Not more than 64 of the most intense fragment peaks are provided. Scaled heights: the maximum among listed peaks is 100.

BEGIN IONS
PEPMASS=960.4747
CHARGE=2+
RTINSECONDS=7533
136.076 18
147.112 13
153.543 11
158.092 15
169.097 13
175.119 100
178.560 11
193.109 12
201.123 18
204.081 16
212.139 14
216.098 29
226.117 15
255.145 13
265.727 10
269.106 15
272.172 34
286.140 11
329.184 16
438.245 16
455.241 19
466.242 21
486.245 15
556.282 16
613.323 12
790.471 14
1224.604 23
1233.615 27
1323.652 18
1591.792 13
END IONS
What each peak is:
175.119,y1
216.098,b2
1224.604,y11
466.242,b4
1323.652,y12
329.184,b3
438.245,a4
158.092,y1-NH3
269.106,internal HM
1591.792,y14
286.140,internal VGE
Putative peptide: TNLHMVFTASPVGENFR
Conf.: strong
Could also be: n/a
PTMs: none
Calculated monoisotopic mass: 1918.9360 Da
Precursor error: -0.6 ppm
Backbone bonds with an ion: 6 of 16
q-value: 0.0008
Observed mass: 1918.935 Da
Order not fixed by the main ion series: T1-N2, F7-F16

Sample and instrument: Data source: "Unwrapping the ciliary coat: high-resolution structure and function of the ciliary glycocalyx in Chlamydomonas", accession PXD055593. Sampled organism(s): Chlamydomonas reinhardtii. Sample details: strain: M32; genotype: wild type; material: isolated cilia. The digestion used trypsin. Precursors were fragmented using HCD; instrument: Q Exactive HF.